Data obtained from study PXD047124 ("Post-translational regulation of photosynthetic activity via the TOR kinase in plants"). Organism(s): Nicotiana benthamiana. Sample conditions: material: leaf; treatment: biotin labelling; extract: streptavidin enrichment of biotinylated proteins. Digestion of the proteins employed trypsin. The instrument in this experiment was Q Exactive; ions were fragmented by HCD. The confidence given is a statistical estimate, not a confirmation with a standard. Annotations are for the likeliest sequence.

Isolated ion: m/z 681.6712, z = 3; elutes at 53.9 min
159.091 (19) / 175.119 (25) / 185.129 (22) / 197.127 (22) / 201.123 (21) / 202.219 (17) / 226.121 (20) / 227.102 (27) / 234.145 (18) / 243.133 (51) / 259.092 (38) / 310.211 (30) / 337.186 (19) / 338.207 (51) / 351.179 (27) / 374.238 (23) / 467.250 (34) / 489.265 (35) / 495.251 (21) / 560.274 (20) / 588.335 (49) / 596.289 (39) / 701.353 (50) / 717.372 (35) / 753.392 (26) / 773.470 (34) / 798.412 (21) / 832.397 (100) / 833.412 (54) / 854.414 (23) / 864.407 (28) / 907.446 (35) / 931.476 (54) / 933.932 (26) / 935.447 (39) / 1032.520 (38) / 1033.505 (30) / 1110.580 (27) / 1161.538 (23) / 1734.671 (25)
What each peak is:
m/z 374.238: y3
m/z 489.265: y4
m/z 588.335: y5
m/z 717.372: y6
m/z 832.397: y7
m/z 931.476: y8
m/z 1032.520: y9
m/z 338.207: b3
m/z 467.250: b4
m/z 596.289: b5
m/z 197.127: a2
m/z 310.211: a3
Ranked matches: {"[-17.0265]-QLIEEVANMTVDEVDVQK": "99%"}
Molecular formula: C87H143N21O33S | Monoisotopic mass: 2041.9878 Da | Precursor error: +1.9 ppm | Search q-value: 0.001 | Neutral mass: 2041.992 Da | Order taken from the database: Q1-I3, V6-M9, V16-K18